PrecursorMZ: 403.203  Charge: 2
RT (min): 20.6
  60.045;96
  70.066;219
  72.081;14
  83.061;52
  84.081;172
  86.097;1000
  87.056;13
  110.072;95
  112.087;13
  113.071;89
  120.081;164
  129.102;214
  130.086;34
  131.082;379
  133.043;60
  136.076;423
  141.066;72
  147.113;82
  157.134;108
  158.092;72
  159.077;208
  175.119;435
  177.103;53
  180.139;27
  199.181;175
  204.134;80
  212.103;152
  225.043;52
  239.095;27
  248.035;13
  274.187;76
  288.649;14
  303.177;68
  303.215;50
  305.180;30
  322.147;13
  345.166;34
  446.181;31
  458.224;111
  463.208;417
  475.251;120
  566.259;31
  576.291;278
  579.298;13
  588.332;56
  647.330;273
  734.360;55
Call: ASALC(cam)QR
Confidence: 99%
Elemental formula: C31H56N12O11S
Calculated mass: 804.3912 Da
Explained intensity: 58%
Bonds covered: 6 of 6
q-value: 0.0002
Peaks accounted for:
* 60.045 = S immonium
* 86.097 = L/I immonium
* 112.087 = R-NH3 immonium
* 131.082 = a2
* 133.043 = C(cam) immonium
* 141.066 = b2-H2O
* 158.092 = y1-NH3
* 159.077 = b2
* 175.119 = y1
* 212.103 = b3-H2O
* 288.649 = y4++
* 303.177 = y2
* 446.181 = y3-NH3
* 463.208 = y3
* 576.291 = y4
* 647.330 = y5
* 734.360 = y6

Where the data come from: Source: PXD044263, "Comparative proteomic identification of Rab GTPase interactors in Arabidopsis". Material from Arabidopsis thaliana was analysed. The sample: strain: Col-0; material: roots; treatment: naphthyl acetic acid; dose: 5 µM; time: 3 days after treatment (17 days growth); medium: 0.3x Murashige and Skoog, 1% sucrose, liquid; extract: anti-GFP co-immunoprecipitation of crosslinked microsomes. Proteolytic enzyme: trypsin. Which instrument? Q Exactive.